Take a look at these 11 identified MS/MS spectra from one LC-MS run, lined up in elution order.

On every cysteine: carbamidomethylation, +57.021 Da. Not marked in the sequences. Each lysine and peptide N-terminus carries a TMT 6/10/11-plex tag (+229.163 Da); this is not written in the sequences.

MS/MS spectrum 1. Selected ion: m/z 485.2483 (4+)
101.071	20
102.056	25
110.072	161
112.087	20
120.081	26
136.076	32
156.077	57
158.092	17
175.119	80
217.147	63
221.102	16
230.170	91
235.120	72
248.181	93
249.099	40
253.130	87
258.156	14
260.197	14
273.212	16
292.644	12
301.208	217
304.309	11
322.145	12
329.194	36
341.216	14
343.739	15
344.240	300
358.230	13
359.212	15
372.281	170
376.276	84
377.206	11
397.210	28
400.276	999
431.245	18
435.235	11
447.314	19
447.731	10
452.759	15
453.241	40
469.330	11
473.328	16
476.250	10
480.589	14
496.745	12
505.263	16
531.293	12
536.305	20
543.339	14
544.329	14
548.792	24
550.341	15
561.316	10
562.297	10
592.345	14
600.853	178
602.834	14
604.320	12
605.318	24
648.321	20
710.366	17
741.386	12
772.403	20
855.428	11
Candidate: M[Oxidation]QAEQLHNHFQPGR, 90%
Fragment matches:
y_1 175.119
y_3 329.194
y_5 604.320
y_6 741.386
y_7 855.428
y_8^2+ 496.745
b_1 377.206
b_2 505.263
y_1-17 158.092
Imm-Q 101.071
Imm-E 102.056
Imm-H 110.072
Imm-R-17 112.087
Imm-F 120.081
whole tag 230.170

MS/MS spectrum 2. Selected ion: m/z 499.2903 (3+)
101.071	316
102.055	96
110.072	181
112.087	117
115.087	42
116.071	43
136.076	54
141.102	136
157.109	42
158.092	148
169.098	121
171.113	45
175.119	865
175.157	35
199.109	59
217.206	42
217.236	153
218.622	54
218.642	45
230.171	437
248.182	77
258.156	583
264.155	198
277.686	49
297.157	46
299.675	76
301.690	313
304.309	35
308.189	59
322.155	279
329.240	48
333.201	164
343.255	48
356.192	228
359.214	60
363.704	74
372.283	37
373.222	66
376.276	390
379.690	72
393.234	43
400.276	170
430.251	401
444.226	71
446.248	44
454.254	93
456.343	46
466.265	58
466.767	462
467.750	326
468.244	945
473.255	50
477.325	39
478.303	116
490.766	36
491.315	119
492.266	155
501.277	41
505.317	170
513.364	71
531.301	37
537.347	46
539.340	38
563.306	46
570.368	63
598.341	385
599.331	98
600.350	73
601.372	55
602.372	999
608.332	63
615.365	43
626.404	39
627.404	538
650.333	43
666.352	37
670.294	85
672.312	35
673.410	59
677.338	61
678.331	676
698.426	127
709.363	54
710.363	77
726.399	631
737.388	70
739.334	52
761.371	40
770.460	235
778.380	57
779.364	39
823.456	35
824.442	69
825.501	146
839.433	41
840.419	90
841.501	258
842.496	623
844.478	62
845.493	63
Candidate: EAPAQPAPEK, 99%
Fragment matches:
y_1 376.276
y_2 505.317
y_3 602.372
y_3^2+ 301.690
y_4 673.410
y_5 770.460
b_1 359.214
b_2 430.251
b_4 598.341
b_5 726.399
b_6 823.456
internal-PAQ 297.157
Imm-Q 101.071
Imm-E 102.055
whole tag 230.171

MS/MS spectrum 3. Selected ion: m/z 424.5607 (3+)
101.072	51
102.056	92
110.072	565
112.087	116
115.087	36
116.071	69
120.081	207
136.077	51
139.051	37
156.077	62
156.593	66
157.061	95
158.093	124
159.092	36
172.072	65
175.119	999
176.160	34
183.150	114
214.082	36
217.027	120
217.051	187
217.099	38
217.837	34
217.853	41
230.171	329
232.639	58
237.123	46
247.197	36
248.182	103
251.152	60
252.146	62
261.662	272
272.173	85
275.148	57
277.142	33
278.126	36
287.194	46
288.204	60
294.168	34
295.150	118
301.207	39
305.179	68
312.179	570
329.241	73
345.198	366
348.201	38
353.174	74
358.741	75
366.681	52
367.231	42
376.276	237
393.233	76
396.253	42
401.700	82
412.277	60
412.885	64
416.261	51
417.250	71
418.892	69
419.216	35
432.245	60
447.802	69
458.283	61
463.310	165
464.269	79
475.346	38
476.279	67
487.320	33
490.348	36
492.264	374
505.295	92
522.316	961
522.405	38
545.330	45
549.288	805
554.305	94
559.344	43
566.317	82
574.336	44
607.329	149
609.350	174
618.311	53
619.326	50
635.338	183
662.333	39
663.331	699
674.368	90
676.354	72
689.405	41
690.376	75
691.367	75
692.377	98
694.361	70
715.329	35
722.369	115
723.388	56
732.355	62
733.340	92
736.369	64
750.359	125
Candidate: DFGNSPLHR, 99%
Fragment matches:
y_1 175.119
y_2 312.179
y_2^2+ 156.593
y_4 522.316
y_4^2+ 261.662
y_5 609.350
y_5^2+ 305.179
y_6 723.388
b_1 345.198
b_2 492.264
b_3 549.288
b_4 663.331
b_5 750.359
y_1-17 158.093
y_2-18 294.168
y_2-17 295.150
b_5-18 732.355
b_5-17 733.340
a_2 464.269
a_4 635.338
a_5 722.369
internal-GN 172.072
internal-LH 251.152
internal-PLH 348.201
Imm-H 110.072
Imm-R-17 112.087
Imm-F 120.081
whole tag 230.171

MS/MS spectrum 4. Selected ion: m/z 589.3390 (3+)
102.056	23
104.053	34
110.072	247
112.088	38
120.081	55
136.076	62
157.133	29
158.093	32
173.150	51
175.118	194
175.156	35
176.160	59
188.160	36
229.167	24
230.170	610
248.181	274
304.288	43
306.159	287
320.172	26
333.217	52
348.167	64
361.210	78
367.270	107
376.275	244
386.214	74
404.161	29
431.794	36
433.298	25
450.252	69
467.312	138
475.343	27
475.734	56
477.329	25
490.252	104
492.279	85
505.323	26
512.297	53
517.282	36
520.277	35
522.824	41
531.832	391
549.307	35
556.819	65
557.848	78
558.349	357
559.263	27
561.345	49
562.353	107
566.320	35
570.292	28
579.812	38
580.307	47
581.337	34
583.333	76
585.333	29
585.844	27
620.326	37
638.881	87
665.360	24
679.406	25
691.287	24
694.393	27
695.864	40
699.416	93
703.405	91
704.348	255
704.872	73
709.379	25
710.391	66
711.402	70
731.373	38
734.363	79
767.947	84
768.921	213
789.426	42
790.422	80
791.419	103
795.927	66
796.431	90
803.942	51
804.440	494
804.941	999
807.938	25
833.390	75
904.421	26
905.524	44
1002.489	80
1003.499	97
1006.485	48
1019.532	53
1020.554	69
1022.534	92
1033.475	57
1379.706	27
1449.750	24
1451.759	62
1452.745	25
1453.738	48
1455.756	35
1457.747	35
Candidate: MEVDEAEKK, 99%
Fragment matches:
y_1 376.275
y_2^2+ 367.270
y_3^2+ 431.794
y_4^2+ 467.312
y_5^2+ 531.832
y_7^2+ 638.881
y_8^2+ 703.405
b_1 361.210
b_2 490.252
b_4 704.348
b_5 833.390
b_6 904.421
b_7 1033.475
b_8^2+ 695.864
y_5-18^2+ 522.824
y_8-18^2+ 694.393
a_1 333.217
p-18^3+ 583.333
Imm-E 102.056
Imm-M 104.053
whole tag 230.170

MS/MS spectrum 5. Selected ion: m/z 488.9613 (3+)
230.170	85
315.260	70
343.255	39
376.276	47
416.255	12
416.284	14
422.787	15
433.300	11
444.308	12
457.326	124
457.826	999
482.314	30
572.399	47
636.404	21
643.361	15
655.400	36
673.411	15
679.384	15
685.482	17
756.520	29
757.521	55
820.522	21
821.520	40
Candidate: TLQTLSSEK, 90%
Fragment matches:
y_1 376.276
y_4 679.384
b_2 444.308
b_4 673.411
b_4-18 655.400
whole tag 230.170

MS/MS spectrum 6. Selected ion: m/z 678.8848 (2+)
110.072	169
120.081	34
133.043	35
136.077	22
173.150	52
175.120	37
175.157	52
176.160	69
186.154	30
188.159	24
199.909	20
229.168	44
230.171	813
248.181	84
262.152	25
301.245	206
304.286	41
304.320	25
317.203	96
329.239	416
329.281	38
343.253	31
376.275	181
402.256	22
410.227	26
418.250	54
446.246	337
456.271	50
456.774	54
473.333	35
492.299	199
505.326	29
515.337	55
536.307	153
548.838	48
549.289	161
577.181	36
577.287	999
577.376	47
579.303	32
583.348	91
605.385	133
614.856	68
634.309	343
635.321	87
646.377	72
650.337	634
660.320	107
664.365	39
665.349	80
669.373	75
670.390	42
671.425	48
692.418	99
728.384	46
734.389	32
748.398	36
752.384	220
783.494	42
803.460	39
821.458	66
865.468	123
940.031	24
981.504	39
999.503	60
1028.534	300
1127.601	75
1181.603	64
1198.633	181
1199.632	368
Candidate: VYLSECK, 99%
Fragment matches:
y_1 376.275
y_2 536.307
y_3 665.349
y_4 752.384
y_5 865.468
y_6 1028.534
b_1 329.239
b_2 492.299
b_3 605.385
b_4 692.418
b_5 821.458
b_6 981.504
b_5-18 803.460
a_1 301.245
Imm-C(cam) 133.043
Imm-Y 136.077
whole tag 230.171

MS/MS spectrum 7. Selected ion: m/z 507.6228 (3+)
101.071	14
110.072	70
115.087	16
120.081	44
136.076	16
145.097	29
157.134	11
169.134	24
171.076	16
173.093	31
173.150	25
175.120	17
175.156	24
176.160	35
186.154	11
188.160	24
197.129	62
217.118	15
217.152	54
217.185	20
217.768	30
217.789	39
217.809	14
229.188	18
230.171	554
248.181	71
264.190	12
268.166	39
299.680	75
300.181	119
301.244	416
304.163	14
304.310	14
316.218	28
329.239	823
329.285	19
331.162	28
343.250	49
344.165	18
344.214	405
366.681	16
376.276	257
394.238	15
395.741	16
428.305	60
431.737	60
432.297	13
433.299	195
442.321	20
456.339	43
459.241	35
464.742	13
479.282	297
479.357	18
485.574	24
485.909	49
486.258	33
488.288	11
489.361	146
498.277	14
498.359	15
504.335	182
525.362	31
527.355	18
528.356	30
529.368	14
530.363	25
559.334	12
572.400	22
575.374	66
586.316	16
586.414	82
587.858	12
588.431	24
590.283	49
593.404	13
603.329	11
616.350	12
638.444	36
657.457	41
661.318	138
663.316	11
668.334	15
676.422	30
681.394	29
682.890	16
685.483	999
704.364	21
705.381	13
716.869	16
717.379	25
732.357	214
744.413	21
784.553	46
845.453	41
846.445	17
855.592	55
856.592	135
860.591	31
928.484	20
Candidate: NDMAALTAAGK, 99%
Fragment matches:
y_1 376.276
y_2 433.299
y_2^2+ 217.152
y_3 504.335
y_4 575.374
y_5 676.422
b_1 344.214
b_2 459.241
b_3 590.283
b_4 661.318
b_5 732.357
b_7-18 928.484
a_1 316.218
a_5 704.364
whole tag 230.171

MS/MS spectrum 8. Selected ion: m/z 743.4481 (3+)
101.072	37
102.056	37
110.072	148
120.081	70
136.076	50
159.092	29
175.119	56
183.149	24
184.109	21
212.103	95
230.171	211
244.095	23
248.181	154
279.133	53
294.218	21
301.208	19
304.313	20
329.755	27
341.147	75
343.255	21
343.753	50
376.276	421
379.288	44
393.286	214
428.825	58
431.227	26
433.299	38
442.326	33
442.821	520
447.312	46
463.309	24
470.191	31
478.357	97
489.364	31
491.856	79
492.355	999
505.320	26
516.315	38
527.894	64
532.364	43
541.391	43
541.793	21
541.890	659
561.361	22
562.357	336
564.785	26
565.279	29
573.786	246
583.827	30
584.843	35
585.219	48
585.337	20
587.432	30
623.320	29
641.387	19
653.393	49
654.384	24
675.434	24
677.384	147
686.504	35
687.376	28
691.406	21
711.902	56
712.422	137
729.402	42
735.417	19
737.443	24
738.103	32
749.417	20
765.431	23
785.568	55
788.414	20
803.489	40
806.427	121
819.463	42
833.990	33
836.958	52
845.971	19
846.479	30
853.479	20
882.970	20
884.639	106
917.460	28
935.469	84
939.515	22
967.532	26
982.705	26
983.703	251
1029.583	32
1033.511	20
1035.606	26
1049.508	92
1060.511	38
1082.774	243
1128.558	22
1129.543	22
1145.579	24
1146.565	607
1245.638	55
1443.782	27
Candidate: KVVVVVPNEEDWK, 99%
Fragment matches:
y_1 376.276
y_2 562.357
y_3 677.384
y_4 806.427
y_5 935.469
y_6 1049.508
y_7 1146.565
y_7^2+ 573.786
y_8 1245.638
y_8^2+ 623.320
y_10 1443.782
b_1 587.432
b_1^2+ 294.218
b_2 686.504
b_2^2+ 343.753
b_3 785.568
b_3^2+ 393.286
b_4 884.639
b_4^2+ 442.821
b_5 983.703
b_5^2+ 492.355
b_6 1082.774
b_6^2+ 541.890
b_11^2+ 833.990
y_4-18 788.414
y_5-18 917.460
y_7-18 1128.558
y_7-17 1129.543
y_7-18^2+ 564.785
p-18^3+ 737.443
internal-PN-28 184.109
internal-PN 212.103
internal-NE 244.095
internal-PNE 341.147
internal-PNEE 470.191
internal-PNEED 585.219
Imm-E 102.056
Imm-W 159.092
whole tag 230.171

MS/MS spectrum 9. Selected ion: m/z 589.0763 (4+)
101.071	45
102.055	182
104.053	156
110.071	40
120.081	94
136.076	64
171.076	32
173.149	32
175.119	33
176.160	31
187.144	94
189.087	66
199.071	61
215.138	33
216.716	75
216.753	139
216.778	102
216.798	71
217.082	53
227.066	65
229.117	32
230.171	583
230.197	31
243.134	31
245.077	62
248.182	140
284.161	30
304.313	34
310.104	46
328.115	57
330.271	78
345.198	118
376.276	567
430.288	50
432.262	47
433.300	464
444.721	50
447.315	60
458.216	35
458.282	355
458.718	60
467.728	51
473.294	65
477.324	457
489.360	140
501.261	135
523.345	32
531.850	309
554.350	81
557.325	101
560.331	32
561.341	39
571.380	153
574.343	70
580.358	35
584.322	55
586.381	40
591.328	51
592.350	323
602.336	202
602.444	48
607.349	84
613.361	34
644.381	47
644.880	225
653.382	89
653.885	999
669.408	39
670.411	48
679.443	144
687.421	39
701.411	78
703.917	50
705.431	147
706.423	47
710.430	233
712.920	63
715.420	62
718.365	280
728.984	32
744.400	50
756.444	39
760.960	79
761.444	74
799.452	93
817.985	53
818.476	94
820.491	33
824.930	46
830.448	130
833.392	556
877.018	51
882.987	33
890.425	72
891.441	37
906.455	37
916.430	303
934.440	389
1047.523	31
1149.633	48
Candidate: DIMEDTIEDKLDTK, 99%
Fragment matches:
y_1 376.276
y_2 477.324
y_3 592.350
y_4 705.431
y_5^2+ 531.850
y_7^2+ 653.885
y_8^2+ 710.430
y_11^2+ 882.987
b_1 345.198
b_2 458.282
b_4 718.365
b_5 833.392
b_6 934.440
b_7 1047.523
b_10^2+ 824.930
y_3-18 574.343
y_4-18 687.421
y_6-18^2+ 580.358
y_7-18^2+ 644.880
b_6-18 916.430
a_2 430.288
internal-TI-28 187.144
internal-DT-28 189.087
internal-DT-18 199.071
internal-TI 215.138
internal-DT 217.082
internal-ED-18 227.066
internal-LD 229.117
internal-IE 243.134
internal-ED 245.077
internal-DK 473.294
internal-EDK-18 584.322
internal-DKL 586.381
internal-EDK 602.336
internal-IEDK 715.420
Imm-E 102.055
Imm-M 104.053
whole tag 230.171

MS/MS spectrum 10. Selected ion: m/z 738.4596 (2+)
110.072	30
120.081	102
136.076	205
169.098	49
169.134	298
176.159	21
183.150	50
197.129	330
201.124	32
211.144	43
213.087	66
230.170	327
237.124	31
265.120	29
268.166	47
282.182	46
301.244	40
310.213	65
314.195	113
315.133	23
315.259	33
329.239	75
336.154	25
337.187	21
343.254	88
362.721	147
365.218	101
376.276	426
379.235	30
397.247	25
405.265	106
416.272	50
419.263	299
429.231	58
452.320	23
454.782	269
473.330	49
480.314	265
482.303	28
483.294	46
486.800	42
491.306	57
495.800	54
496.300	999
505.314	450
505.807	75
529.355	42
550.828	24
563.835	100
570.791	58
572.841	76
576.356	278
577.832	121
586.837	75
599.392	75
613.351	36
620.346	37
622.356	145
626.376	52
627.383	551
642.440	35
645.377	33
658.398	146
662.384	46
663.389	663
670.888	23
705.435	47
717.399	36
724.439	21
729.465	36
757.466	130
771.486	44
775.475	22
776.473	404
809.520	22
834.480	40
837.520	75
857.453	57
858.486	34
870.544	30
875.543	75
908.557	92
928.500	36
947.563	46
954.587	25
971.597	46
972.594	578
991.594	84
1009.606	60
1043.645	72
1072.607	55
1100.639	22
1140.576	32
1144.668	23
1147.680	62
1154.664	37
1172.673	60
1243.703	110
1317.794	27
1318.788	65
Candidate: VSILESLEK, 90%
Fragment matches:
y_1 376.276
y_2 505.314
y_4 705.435
y_5 834.480
y_6 947.563
y_8 1147.680
b_1 329.239
b_2 416.272
b_3 529.355
b_4 642.440
b_5 771.486
b_7 971.597
b_8 1100.639
a_1 301.244
whole tag 230.170
Probably co-isolated: IHFPLATYAPVISAEK (3+, m/z 739.10): b_2 480.314, y_3 576.356, b_3 627.383, y_4 663.389, b_4 724.439, y_5 776.473, b_5 837.520, y_6 875.543, b_6 908.557, y_7 972.594, b_7 1009.606, b_8 1172.673, b_9 1243.703

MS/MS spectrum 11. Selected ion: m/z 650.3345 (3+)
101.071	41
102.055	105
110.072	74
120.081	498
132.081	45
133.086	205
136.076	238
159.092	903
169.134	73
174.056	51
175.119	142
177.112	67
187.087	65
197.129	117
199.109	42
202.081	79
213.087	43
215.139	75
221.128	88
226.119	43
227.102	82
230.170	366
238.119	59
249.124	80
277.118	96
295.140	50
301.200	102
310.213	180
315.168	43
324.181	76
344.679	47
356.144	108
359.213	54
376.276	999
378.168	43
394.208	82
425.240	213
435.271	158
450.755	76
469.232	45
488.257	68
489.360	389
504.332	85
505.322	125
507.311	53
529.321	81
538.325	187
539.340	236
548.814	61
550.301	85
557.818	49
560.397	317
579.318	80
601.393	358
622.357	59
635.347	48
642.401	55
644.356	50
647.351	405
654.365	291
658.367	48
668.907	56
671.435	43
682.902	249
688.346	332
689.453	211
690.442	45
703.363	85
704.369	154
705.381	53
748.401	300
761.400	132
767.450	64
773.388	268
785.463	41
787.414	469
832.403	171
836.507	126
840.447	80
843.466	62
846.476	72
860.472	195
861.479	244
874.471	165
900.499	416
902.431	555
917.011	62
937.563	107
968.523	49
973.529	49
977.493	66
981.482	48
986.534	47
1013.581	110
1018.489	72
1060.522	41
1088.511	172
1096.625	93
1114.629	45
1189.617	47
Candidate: EELGDEWLTPDLFR, 99%
Fragment matches:
y_1 175.119
y_3 435.271
y_4 550.301
y_5 647.351
y_5^2+ 324.181
y_6 748.401
y_7 861.479
b_1 359.213
b_2 488.257
b_4 658.367
b_5 773.388
b_6 902.431
b_7 1088.511
y_7-18 843.466
a_7 1060.522
Imm-E 102.055
Imm-F 120.081
Imm-W 159.092
whole tag 230.170
Probably co-isolated: QTNDVLLTFEALK (3+, m/z 650.72): y_1 376.276, y_2 489.360, y_3 560.397, b_4 688.346, b_5 787.414, y_5 836.507, b_6 900.499, b_7 1013.581, b_8 1114.629

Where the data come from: Material from Rattus norvegicus was analysed. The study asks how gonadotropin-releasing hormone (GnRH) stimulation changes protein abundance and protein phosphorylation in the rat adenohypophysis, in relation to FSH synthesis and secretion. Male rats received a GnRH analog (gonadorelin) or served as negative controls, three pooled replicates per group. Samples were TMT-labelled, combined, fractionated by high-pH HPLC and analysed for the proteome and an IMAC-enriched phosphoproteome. Sample conditions: material: adenohypophysis; multiplexed conditions: negative control and GnRH (gonadorelin) treated. Protein cleavage by trypsin. Acquisition details: instrument Q Exactive HF, fragmentation HCD.